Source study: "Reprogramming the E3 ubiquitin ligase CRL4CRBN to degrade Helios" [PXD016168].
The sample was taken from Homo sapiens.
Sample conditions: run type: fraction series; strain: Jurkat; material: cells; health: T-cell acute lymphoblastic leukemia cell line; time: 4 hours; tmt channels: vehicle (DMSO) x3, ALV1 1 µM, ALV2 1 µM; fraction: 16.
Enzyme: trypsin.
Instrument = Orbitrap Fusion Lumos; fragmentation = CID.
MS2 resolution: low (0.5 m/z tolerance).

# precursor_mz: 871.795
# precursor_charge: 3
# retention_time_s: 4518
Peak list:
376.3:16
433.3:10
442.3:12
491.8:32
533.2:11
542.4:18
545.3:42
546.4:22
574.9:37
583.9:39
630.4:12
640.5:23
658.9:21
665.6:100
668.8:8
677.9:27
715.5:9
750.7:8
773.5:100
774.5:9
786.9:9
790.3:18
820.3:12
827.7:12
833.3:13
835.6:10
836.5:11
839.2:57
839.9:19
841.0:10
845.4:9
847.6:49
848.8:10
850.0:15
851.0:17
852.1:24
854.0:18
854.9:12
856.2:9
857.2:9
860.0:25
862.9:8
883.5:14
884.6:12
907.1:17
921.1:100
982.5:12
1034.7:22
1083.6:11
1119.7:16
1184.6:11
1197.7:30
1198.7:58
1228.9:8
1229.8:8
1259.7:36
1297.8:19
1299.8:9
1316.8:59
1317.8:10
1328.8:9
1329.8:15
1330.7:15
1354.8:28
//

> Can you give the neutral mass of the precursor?
Taking the proton mass 1.00728 off the m/z and then multiplying by 3 gives 2612.363 Da.

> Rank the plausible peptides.
[+229.1629]-ESVNSHVTTLGPQNFPANDK[+229.1629], 99%

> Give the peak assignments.
376.3  y1
442.3  b6^2
491.8  b7^2
542.4  b8^2
545.3  b3
630.4  y9^2
640.5  b10-H2O^2
658.9  y10^2
668.8  b11-H2O^2
677.9  b11^2
715.5  y11^2
773.5  y5
774.5  y5 isotope
847.6  b14^2
857.2  y14-H2O^2
883.5  b6
921.1  b15^2
982.5  b7
1034.7  y7
1083.6  b8
1184.6  b9
1259.7  y9
1297.8  b10
1316.8  y10
1317.8  y10 isotope
1354.8  b11